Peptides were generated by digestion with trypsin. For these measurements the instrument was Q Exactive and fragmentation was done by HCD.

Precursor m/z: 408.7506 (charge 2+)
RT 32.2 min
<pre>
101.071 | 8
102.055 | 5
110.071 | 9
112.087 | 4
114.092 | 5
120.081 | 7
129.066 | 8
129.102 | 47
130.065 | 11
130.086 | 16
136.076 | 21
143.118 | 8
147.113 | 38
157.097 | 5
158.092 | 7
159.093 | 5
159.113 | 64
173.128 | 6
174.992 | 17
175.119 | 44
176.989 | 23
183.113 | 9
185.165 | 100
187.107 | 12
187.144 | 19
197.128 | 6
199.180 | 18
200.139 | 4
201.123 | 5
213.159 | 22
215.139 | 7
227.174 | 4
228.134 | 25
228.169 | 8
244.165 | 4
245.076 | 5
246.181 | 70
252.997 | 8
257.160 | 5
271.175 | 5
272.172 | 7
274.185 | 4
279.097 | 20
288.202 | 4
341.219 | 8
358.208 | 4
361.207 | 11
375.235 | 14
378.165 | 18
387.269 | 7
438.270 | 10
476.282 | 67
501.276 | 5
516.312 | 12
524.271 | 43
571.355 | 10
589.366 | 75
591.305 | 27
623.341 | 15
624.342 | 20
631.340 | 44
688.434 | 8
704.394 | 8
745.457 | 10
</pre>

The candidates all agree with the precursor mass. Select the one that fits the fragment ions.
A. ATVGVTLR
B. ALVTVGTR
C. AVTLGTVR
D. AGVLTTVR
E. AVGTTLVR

D.

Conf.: near certain, 99%
Matched peaks:
* 101.07 = a2+
* 112.09 = imm(R-NH3)
* 129.07 = b2+
* 158.09 = y1-NH3+
* 175.12 = y1+
* 200.14 = a3+
* 228.13 = b3+
* 257.16 = y2-NH3+
* 274.19 = y2+
* 341.22 = b4+
* 358.21 = y3-NH3+
* 375.24 = y3+
* 476.28 = y4+
* 571.36 = y5-H2O+
* 589.37 = y5+
* 688.43 = y6+
* 745.46 = y7+